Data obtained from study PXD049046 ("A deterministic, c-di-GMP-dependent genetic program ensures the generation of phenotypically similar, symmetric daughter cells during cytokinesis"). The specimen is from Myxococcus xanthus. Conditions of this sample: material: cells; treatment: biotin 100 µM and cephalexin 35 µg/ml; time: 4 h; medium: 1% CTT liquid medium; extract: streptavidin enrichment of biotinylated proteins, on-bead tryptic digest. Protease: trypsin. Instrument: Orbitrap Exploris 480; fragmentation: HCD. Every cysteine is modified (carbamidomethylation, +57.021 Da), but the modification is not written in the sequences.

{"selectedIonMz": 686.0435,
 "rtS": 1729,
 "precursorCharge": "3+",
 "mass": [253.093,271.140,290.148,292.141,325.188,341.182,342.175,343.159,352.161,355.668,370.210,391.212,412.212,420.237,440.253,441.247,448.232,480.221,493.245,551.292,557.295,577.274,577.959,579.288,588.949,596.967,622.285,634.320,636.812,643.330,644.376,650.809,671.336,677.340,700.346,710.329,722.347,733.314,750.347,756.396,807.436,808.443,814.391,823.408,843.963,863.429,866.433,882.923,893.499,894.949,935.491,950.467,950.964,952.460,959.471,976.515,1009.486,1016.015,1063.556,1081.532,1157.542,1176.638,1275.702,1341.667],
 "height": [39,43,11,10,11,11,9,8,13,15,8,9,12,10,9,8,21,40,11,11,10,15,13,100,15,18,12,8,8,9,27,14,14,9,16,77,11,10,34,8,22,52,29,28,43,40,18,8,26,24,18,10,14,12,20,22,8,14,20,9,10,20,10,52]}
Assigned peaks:
ion	m/z
b3	271.140
internal-PDK	341.182
b4	370.210
b8(2+)	391.212
internal-PDKV	440.253
b5	441.247
y6	644.376
y7	807.436
y14(2+)	808.443
y15(2+)	843.963
y16(2+)	893.499
y8	935.491
y9	1063.556
y10	1176.638
y11	1275.702
Possible peptides:
#1 GNVVAPDKVIQQYGAEVLR | 99%
Molecular formula: C91H150N26O28 | Calculated mass: 2055.1113 Da | Mass error: -1.3 ppm | Intensity explained: 26% | From protein: Isoleucine--tRNA ligase (ileS, A0AAE6FV03) | Protein positions: 646-664 | Precursor neutral mass: 2055.109 Da | Order not shown by the fragments: G1-V3, P6-K8, G14-R19
Probable co-eluting peptide: HDVQVMIEGPGHVPMHLIQENMTK, 4+, precursor 685.84. Ions: b2 253.093, b3 352.161, b4 480.221, y4 493.245, b5 579.288, y5 622.285, b6 710.329, y6 750.347, b7 823.408, y7 863.429, b8 952.460, y8 976.515, y11 1341.667